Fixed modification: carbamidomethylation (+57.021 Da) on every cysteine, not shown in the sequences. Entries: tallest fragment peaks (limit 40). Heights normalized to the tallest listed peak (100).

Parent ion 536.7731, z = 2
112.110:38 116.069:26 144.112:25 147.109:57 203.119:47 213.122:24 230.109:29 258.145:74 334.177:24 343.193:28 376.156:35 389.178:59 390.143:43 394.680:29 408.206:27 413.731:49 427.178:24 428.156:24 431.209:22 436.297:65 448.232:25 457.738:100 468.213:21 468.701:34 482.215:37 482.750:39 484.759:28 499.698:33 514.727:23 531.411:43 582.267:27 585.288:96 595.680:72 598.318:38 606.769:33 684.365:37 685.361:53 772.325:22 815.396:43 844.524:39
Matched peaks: y(3) +CLR 448.232, y(4) +H 585.288, y(5) +V 684.365, y(6) +M 815.396, y(6) 2+ 408.206, y(7) 2+ +V 457.738, b(3) +SAV 258.145, b(4) +M 389.178, y(3)-NH3 431.209, y(5)-NH3 2+ 334.177
Candidates:
- SAVMVHCLR (99%)
PTMs: only the fixed ones
Bonds covered: 5 of 8
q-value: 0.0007
Organism: Homo sapiens
Neutral mass: 1071.532 Da
Specificity: one end was not made by the enzyme
Order taken from the database: S1-A2, C7-R9

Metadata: Taxon: Homo sapiens. Conditions of this sample: strain: HepaRG; material: differentiated HepaRG cells. Proteins were subjected to digestion with trypsin. Mass spectrometer: 6550 iFunnel Q-TOF LC/MS.